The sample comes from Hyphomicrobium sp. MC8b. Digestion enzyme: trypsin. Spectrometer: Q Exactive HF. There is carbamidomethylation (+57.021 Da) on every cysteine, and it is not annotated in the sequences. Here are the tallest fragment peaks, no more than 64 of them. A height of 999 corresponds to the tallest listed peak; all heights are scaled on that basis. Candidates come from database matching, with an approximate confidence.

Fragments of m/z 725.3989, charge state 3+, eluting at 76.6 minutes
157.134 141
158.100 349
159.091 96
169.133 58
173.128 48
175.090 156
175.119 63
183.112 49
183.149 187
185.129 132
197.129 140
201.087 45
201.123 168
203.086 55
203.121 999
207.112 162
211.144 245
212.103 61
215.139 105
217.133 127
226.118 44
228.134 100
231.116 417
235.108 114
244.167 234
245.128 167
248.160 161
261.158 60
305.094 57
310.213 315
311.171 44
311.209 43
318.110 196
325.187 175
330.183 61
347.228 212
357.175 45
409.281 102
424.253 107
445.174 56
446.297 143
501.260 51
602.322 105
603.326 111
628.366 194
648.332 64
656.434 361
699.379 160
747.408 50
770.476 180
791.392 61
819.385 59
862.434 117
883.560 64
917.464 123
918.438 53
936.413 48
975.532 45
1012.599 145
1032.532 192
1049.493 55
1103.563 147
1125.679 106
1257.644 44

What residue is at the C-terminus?
K (lysine).

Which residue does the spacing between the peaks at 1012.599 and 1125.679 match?
Spacing 113.080 -> leucine or isoleucine (L/I), residue mass 113.084.

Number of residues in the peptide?
Peptide length = 19 residues.

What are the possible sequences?
MVVEKDM(+15.99)SLLEINPLVVTK
P(correct): 99%

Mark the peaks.
248.160 = y(2); 347.228 = y(3); 446.297 = y(4); 656.434 = y(6); 770.476 = y(7); 883.560 = y(8); 1012.599 = y(9); 1125.679 = y(10); 231.116 = b(2); 330.183 = b(3); 936.413 = b(8); 1049.493 = b(9); 215.139 = y(4)-NH3 2+; 203.121 = a(2); 310.213 = internal-PLV; 325.187 = internal-INP; 357.175 = internal-EIN; 409.281 = internal-PLVV; 424.253 = internal-NPLV
Looks chimeric with: LAYAGLDVFAGEPK (2+, m/z 725.88): 185.129 = b(2); 244.167 = y(2); 648.332 = y(6); 862.434 = y(8); 1032.532 = y(10); 1103.563 = y(11)